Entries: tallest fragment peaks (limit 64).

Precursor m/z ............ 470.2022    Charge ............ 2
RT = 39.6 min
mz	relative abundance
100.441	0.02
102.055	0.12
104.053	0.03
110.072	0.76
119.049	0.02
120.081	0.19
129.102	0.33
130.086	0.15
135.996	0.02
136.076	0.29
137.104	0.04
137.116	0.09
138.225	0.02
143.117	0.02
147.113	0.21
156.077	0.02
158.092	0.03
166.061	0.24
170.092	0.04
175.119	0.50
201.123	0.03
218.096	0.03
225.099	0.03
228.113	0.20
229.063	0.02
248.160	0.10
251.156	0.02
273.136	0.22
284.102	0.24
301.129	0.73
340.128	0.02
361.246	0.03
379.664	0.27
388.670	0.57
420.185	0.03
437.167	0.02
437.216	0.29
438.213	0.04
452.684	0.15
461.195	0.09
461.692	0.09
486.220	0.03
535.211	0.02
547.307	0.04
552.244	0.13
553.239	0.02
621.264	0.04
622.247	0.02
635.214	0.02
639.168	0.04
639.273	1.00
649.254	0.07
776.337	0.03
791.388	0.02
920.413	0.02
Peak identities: y1 175.119, y3 437.216, y4 552.244, y5 639.273, y6 776.337, y6 2+ 388.670, b2 301.129, y1-NH3 158.092, y3-NH3 420.185, y4-NH3 535.211, y5-H2O 621.264, y5-NH3 622.247, y6-H2O 2+ 379.664, a2 273.136, prec-H2O 2+ 461.195, prec-NH3 2+ 461.692, internal HS 225.099, internal HSD 340.128, H immonium 110.072, F immonium 120.081, Y immonium 136.076
Potential peptides:
1. YHSDFN[+0.9840]R: 0.99
Calculated monoisotopic mass: 938.3882 Da; Error: +1.7 ppm; Bonds covered: 5 of 6; From protein: Scaffold attachment factor B1 (SAFB, Q15424); Position in protein: 736-742; Species: Homo sapiens; Measured neutral mass: 938.390 Da; Residues the ladder does not order: F5-N6

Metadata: The sample was prepared from Homo sapiens. Experimental condition: material: formalin-fixed paraffin-embedded tumor tissue; clinical group: diffuse large B-cell lymphoma; mixed: patient tumor and super-SILAC cell line standard; extract: tryptic peptides, strong anion exchange fractionation. Enzymatic digestion was performed using trypsin. Spectra were acquired by HCD fragmentation.